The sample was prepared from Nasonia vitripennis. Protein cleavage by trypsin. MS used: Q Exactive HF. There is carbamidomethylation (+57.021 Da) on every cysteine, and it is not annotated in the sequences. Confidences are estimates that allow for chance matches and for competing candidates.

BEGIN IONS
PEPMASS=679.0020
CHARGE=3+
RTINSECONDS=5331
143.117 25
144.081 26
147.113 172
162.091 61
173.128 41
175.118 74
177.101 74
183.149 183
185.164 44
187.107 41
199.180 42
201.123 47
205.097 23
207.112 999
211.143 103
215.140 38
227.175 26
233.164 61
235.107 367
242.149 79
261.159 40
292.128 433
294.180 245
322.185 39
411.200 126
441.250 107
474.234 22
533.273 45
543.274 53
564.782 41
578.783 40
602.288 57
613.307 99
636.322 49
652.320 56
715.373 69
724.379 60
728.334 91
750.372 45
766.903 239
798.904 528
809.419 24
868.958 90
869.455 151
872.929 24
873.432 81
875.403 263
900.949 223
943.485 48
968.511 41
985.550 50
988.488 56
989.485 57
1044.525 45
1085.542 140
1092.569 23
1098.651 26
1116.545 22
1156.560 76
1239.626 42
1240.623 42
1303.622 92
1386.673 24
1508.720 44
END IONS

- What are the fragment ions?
  y1 +K (147.113); y2 +F (294.180); y3 +F (441.250); y5 +PW (724.379); y9++ (636.322); y10 +D (1386.673); y11++ +L (750.372); y12++ +P (798.904); y14++ +GF (900.949); b2 +SF (235.107); b3 +G (292.128); y12-CH4SO++ (766.903); a2 (207.112); int. FG-CO (177.101); int. PL-CO (183.149); int. FG (205.097); int. PL (211.143)

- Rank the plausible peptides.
  SFGFPLDRPM[Oxidation]FPWFFK - 99%

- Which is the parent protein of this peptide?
  Uncharacterized protein (100118531, A0A7M6UVR8), residues 658 to 673 (shared; other genes: 1).